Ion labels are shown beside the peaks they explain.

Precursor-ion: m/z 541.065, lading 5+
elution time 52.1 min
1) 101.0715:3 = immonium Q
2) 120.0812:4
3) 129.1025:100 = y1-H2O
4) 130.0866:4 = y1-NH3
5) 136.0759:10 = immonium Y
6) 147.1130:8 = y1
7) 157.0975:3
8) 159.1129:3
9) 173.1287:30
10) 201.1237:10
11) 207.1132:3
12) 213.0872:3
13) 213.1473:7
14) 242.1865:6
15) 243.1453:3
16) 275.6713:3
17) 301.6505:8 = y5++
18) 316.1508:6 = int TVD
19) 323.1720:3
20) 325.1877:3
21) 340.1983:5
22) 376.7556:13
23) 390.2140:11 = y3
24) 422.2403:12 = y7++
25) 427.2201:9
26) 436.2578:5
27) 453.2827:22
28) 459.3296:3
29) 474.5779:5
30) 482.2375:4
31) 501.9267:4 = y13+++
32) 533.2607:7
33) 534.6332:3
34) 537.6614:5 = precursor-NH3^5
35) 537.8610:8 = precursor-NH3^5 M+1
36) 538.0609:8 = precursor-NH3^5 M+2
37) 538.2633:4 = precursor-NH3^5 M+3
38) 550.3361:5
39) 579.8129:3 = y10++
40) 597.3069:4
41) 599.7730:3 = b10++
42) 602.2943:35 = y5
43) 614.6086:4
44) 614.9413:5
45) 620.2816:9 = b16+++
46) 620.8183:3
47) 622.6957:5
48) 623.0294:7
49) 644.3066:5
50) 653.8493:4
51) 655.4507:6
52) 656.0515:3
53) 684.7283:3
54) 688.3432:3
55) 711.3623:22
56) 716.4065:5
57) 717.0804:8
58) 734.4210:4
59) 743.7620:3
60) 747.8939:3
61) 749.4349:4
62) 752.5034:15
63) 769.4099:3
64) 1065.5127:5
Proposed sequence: KGDYQKAYEDGC(cam)KTVDLKPDWGK, highly likely, 90%
Chemical formula: C119H181N31O39S; Matched intensity: 46%; Bonds covered: 6 of 22; From protein: Stress-induced-phosphoprotein 1 (STIP1, P31948); Protein positions: 51-73; Observed mass: 2700.289 Da

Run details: Sample: Homo sapiens. Recorded for this sample: strain: K562; material: cytoplasmic fraction; extract: total protein; method: nanoLC-MS/MS Q Exactive Plus, data-dependent; fraction: unfractionated. Digest: trypsin. Dissociation method: HCD.